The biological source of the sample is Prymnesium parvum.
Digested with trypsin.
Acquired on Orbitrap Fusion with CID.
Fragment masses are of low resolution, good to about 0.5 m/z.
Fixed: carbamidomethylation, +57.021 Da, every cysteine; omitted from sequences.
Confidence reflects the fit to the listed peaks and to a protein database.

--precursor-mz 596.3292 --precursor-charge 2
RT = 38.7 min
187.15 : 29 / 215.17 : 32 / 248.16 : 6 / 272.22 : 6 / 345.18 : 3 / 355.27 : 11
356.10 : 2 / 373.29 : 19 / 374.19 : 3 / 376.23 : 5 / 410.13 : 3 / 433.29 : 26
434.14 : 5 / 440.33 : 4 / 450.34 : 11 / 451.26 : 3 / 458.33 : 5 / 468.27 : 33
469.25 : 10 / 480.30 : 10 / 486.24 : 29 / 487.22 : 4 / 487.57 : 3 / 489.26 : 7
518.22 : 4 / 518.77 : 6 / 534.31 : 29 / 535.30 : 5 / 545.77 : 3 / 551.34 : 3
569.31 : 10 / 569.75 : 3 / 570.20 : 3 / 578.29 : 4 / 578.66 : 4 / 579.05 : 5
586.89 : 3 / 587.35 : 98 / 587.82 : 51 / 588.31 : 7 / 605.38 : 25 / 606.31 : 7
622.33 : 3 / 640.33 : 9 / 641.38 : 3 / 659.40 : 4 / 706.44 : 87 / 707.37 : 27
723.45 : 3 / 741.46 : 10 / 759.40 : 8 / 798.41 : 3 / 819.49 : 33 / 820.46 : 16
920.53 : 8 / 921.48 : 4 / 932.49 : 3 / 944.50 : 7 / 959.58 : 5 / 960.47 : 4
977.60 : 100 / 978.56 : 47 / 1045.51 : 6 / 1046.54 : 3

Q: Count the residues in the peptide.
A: Length: 12 residues.

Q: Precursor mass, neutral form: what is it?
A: The calculation (m/z − 1.00728) × 2 returns 1190.644 Da.

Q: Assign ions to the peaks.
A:
y10 977.60
y7 706.44
parent-H2O++ 587.82
y10 iso1 978.56
b5-H2O 468.27
y8 819.49
b2 215.17
b5 486.24
a2 187.15
y5 534.31
y7 iso1 707.37
y4 433.29
y6 605.38
b4 373.29
y8 iso1 820.46
b4-H2O 355.27
b8-H2O 741.46
b5-H2O iso1 469.25
y10-H2O++ 480.30
b6-H2O 569.31
b7-H2O 640.33
b8 759.40
y9 920.53
y10++ 489.26
y6 iso1 606.31
b10 944.50
y2 248.16
b3 272.22
b11 1045.51
y5 iso1 535.30
y3 376.23
y4 iso1 434.14
a5 458.33
y10-H2O 959.58
y9 iso1 921.48
b5 iso1 487.22
b4 iso1 374.19
b11 iso1 1046.54
b9-H2O 798.41
b7-H2O iso1 641.38
b4-H2O iso1 356.10

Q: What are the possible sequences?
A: TLGTITATGQTK - 0.99

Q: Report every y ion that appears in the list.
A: y2, y3, y4, y5, y6, y7, y8, y9 and y10.

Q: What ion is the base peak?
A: m/z 977.60 is labelled y10, which refers to the last 10 residues (GTITATGQTK), charge 1+.

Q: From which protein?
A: acetylornithine transaminase (AB1Y20_000970, A0AB34K9J0), residues 177 to 188.

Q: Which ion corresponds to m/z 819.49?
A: What appears at m/z 819.49 is y8, namely the last 8 residues (ITATGQTK), charge 1+.